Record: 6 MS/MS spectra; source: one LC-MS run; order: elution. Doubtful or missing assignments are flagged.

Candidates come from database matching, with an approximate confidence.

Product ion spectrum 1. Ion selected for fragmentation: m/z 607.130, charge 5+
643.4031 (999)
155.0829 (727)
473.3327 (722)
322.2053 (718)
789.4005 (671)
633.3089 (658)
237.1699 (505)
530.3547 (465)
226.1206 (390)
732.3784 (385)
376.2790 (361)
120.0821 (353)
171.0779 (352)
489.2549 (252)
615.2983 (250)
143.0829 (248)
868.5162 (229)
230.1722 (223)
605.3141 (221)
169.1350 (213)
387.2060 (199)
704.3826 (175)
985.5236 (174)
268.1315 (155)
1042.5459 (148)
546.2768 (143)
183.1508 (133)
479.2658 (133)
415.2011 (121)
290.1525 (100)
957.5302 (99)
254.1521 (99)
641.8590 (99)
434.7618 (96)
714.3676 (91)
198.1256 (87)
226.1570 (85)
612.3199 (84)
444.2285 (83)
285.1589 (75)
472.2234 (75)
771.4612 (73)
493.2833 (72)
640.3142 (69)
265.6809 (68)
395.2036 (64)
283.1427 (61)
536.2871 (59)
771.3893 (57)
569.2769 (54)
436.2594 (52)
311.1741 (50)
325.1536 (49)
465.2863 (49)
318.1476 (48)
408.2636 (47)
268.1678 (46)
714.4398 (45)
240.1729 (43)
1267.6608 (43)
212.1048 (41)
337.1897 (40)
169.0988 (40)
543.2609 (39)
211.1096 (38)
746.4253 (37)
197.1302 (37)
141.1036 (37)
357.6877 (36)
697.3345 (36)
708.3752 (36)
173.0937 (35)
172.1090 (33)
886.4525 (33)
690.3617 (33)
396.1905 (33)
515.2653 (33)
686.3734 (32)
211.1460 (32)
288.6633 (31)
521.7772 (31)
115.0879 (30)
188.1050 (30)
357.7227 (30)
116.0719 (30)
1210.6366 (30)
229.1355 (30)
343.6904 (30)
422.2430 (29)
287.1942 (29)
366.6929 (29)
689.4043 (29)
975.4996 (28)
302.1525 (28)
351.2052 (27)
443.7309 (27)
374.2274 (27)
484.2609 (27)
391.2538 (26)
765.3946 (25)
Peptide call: (+229.16)-GSDGSVGPVGPAGPIGSAGPP(+15.99)GFPGAP(+15.99)GPK(+229.16)
P(correct): 0.65
Other contenders: nothing close
Marked peaks:
120.0821,imm F
141.1036,internal-PA-28
143.0829,internal-P(+15.99)G-28
155.0829,internal-GP
169.0988,internal-PA
169.1350,internal-PV-28
171.0779,internal-P(+15.99)G
183.1508,internal-PI-28
197.1302,internal-PV
211.1096,internal-PP(+15.99)
211.1460,internal-PI
226.1206,internal-GPA
230.1722,whole tag
237.1699,y2^2+
254.1521,internal-VGP
265.6809,y3^2+
268.1315,internal-GPP(+15.99)
268.1678,internal-GPI
283.1427,internal-GPAG
287.1942,b1
302.1525,internal-GFP
311.1741,internal-GPVG
318.1476,internal-P(+15.99)GF
322.2053,y4^2+
325.1536,internal-GPP(+15.99)G
351.2052,internal-PVGP
357.7227,y5^2+
374.2274,b2
376.2790,y1
396.1905,internal-PGAP(+15.99)G
415.2011,internal-PP(+15.99)GF
422.2430,internal-PVGPA
434.7618,y7^2+
436.2594,internal-PAGPI
472.2234,internal-P(+15.99)GFPG
473.3327,y2
479.2658,internal-PVGPAG
489.2549,b3
493.2833,internal-PAGPIG
530.3547,y3
543.2609,internal-P(+15.99)GFPGA
546.2768,b4
569.2769,internal-PP(+15.99)GFPG
605.3141,a5
615.2983,b5-18
633.3089,b5
641.8590,y11^2+
643.4031,y4
704.3826,a6
714.3676,b6-18
714.4398,y5
732.3784,b6
771.3893,b7-18
771.4612,y6
789.4005,b7
868.5162,y7
886.4525,b8
957.5302,a9
985.5236,b9
1042.5459,b10
1210.6366,b12
1267.6608,b13

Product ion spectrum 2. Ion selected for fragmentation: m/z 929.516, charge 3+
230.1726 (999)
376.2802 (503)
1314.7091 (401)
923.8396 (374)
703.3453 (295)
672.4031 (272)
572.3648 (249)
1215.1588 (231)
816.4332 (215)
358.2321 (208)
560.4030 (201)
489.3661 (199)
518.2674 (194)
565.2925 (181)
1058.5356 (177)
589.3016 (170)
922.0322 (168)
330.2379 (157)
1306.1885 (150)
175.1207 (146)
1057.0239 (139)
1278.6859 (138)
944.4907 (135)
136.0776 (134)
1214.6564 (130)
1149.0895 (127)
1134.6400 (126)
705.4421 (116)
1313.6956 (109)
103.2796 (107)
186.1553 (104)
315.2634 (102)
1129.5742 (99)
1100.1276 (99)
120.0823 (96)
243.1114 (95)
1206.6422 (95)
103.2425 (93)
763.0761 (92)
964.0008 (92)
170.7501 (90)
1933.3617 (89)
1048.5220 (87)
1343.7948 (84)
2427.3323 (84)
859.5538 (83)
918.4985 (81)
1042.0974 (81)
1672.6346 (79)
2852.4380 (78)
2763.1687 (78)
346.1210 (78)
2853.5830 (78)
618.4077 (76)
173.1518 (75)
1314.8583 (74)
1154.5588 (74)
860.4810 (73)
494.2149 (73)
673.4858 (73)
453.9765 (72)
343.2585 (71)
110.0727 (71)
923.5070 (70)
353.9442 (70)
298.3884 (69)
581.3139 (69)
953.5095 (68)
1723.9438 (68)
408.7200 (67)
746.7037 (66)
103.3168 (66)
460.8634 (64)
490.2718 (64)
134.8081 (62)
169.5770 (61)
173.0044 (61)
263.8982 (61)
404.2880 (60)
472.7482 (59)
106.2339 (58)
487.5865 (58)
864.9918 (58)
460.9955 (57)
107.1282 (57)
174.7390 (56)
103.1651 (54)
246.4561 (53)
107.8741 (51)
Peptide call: (+229.16)-QC(+57.02)ANLQNAIAEAEQRGELALK(+229.16) selected as M+1
P(correct): 0.99
Other contenders: nothing close
Modifications: a TMT 6/10/11-plex tag on the N-terminus, carbamidomethylation on C2 and a TMT 6/10/11-plex tag on K21 | Explained intensity: 58% | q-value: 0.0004 | Order not fixed by the main ion series: I9-A10, A12-E13, Q14-R15, G16-E17
Marked peaks:
230.1726,whole tag
330.2379,a1
346.1210,internal-C(+57.02)AN
358.2321,b1
376.2802,y1
489.3661,y2
490.2718,a2
518.2674,b2
560.4030,y3
572.3648,y8^2+
589.3016,b3
672.4031,y10^2+
673.4858,y4
703.3453,b4
816.4332,b5
859.5538,y6
923.5070,precursor-17^3+
923.8396,precursor-17^3+ isotope
944.4907,b6
964.0008,b15^2+
1042.0974,y17^2+
1048.5220,b17-17^2+
1057.0239,b17^2+
1058.5356,b7
1129.5742,b8
1134.6400,y19^2+
1149.0895,b19^2+
1214.6564,y20^2+
1215.1588,y20^2+ isotope
1313.6956,b10
1314.7091,b10 isotope
1343.7948,y10

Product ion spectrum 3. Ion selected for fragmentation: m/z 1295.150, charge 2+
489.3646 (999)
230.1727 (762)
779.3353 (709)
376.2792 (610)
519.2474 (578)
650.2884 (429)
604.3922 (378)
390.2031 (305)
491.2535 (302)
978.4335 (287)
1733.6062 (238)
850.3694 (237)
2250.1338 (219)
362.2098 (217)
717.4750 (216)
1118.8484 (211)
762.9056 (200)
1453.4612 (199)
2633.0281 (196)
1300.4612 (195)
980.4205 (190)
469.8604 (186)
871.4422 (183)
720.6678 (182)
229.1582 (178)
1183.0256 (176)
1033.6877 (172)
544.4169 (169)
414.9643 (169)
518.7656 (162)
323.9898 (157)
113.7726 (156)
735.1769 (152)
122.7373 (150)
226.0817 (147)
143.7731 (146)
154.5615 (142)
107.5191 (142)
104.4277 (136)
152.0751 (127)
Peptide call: (+229.16)-C(+57.02)EMEAQNQEYNMLLDIK(+229.16) selected as M+2
P(correct): 0.98
Other contenders: nothing close
Modifications: a TMT 6/10/11-plex tag on the N-terminus, carbamidomethylation on C1 and a TMT 6/10/11-plex tag on K17 | Explained intensity: 56% | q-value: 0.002 | Order not fixed by the main ion series: N7-L13
Marked peaks:
230.1727,whole tag
362.2098,a1
376.2792,y1
390.2031,b1
489.3646,y2
491.2535,a2
519.2474,b2
604.3922,y3
650.2884,b3
717.4750,y4
779.3353,b4
850.3694,b5
978.4335,b6

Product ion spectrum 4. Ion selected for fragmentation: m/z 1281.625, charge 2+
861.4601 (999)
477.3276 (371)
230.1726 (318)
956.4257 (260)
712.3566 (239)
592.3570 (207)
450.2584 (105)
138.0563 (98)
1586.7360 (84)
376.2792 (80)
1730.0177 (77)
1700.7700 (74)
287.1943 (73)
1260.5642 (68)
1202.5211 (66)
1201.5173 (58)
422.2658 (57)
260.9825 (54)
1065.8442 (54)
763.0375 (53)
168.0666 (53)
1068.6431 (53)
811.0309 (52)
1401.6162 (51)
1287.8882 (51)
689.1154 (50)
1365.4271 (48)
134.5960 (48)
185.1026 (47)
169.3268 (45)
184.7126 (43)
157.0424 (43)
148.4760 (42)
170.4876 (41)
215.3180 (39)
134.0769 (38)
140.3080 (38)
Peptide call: (+229.16)-GYFDEDMNSILADPGDDTK(+229.16) selected as M+1
P(correct): 0.99
Other contenders: nothing close
Modifications: a TMT 6/10/11-plex tag on the N-terminus and a TMT 6/10/11-plex tag on K19 | Explained intensity: 70% | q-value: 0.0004 | Order not fixed by the main ion series: F3-D4, E5-D6, M7-N8, S9-D13, P14-D16
Marked peaks:
230.1726,whole tag
287.1943,b1
376.2792,y1
422.2658,a2
450.2584,b2
477.3276,y2
592.3570,y3
712.3566,b4
861.4601,y6
956.4257,b6
1201.5173,b8
1202.5211,b8 isotope
1700.7700,b13

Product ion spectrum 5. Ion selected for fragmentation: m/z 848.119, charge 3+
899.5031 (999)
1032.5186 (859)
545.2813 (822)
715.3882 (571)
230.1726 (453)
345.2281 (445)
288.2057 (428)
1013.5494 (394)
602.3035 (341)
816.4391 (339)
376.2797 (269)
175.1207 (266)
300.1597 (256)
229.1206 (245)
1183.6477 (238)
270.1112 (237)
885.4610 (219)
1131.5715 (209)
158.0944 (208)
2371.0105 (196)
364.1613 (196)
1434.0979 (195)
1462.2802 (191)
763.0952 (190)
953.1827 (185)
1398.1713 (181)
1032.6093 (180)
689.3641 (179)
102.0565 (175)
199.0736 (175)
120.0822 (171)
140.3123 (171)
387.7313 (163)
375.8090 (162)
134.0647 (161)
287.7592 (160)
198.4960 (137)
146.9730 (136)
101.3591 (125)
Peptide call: (+229.16)-EAN(+0.98)GITSEVLDGLNPIQTDLGR
P(correct): 0.95
Other contenders: nothing close
Modifications: a TMT 6/10/11-plex tag on the N-terminus and deamidation on N3 | Explained intensity: 60% | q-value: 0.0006 | Order not fixed by the main ion series: E1-N3, S7-E8, V9-D11, G12-L13, P15-I16, Q17-D19, L20-G21
Marked peaks:
102.0565,imm E
158.0944,y1-17
175.1207,y1
229.1206,internal-EV
230.1726,whole tag
345.2281,y3
545.2813,b3
602.3035,b4
689.3641,y6
715.3882,b5
816.4391,b6
885.4610,b7-18
899.5031,y8
1013.5494,y9
1032.5186,b8
1183.6477,y11

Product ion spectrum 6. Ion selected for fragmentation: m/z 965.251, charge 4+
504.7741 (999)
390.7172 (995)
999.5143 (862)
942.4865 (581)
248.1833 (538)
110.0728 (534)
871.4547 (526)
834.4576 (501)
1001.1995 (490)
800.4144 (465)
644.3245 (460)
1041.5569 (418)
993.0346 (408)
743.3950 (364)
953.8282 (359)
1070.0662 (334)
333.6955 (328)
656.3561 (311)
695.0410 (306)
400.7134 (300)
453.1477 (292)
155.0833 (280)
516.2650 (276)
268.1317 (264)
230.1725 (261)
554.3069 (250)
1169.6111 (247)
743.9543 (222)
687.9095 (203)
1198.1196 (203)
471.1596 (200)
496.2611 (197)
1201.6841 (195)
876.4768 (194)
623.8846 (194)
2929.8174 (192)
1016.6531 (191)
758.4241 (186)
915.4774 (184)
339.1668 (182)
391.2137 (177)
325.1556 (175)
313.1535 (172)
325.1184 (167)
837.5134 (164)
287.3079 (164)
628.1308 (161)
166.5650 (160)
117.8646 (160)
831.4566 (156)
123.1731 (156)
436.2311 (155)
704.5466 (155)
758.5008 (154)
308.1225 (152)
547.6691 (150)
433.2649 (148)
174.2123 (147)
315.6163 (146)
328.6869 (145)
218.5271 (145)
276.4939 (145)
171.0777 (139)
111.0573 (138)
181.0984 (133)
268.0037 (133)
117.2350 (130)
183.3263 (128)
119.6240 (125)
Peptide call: (+229.16)-GNDGAVGAAGPP(+15.99)GPTGPTGPP(+15.99)GFP(+15.99)GAVGAK(+229.16)GEAGPQGAR
P(correct): 0.30
Other contenders: nothing close
Marked peaks:
230.1725,whole tag
268.1317,internal-GPP(+15.99)
313.1535,internal-GPTG
325.1556,internal-GPP(+15.99)G
339.1668,internal-AGPP(+15.99)
516.2650,b3
644.3245,b5
656.3561,y7
743.3950,b6
800.4144,b7
834.4576,y16^2+
871.4547,b8
942.4865,b9
953.8282,y29^3+
993.0346,y19^2+
999.5143,b10
1041.5569,y20^2+
1070.0662,y21^2+

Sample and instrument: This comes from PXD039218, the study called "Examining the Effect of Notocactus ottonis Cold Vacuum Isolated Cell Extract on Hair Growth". Recorded for this sample: organism: Mus musculus; material: skin; treatment: vehicle (propylene glycol, ethanol, water); time: 1 week; fraction: 4. Enzyme: trypsin. These are HCD spectra acquired on Q Exactive.